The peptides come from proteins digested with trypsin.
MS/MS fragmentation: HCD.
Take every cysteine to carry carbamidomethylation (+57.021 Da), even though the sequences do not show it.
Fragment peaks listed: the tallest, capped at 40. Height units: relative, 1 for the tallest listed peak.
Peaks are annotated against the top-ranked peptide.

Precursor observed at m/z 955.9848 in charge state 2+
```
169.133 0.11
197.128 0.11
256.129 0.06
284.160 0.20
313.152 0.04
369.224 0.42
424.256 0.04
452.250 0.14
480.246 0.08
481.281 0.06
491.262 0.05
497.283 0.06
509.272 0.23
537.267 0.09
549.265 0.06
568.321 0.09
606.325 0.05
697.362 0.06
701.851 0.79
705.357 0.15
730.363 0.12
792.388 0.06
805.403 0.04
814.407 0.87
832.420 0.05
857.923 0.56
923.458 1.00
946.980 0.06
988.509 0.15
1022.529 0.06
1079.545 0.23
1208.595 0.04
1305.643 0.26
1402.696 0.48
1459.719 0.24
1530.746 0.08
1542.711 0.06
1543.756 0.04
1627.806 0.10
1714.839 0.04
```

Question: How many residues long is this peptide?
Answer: Length: 19 residues.

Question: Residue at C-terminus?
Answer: R (arginine).

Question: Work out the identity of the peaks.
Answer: [(369.224, "y3"), (497.283, "y4"), (568.321, "y5"), (697.362, "y6"), (923.458, "y8"), (1022.529, "y9"), (1079.545, "y10"), (1208.595, "y11"), (1305.643, "y12"), (1402.696, "y13"), (701.851, "y13++"), (1459.719, "y14"), (730.363, "y14++"), (1530.746, "y15"), (1627.806, "y16"), (814.407, "y16++"), (1714.839, "y17"), (857.923, "y17++"), (197.128, "b2"), (284.160, "b3"), (452.250, "b5"), (509.272, "b6"), (606.325, "b7"), (832.420, "b9"), (988.509, "b11"), (805.403, "y16-H2O++"), (491.262, "b6-H2O"), (169.133, "a2"), (424.256, "a5"), (946.980, "precursor-H2O++"), (256.129, "internal SPA"), (313.152, "internal SPAG"), (480.246, "internal PPEGV"), (549.265, "internal PAGPPE")]

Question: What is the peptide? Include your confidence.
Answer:
  PVSPAGPPEGVPEEAQPPR (99%)

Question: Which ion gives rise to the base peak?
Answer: That's y8 at m/z 923.458, in other words the last 8 residues (PEEAQPPR), charge 1+.

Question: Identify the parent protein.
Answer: B-cell CLL/lymphoma 7 protein family member C (BCL7C, Q8WUZ0), residues 124 to 142.

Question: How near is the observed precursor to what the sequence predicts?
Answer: m/z (calc) = 955.9840; error = +0.9 ppm.

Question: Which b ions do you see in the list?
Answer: b2, b3, b5, b6, b7, b9 and b11.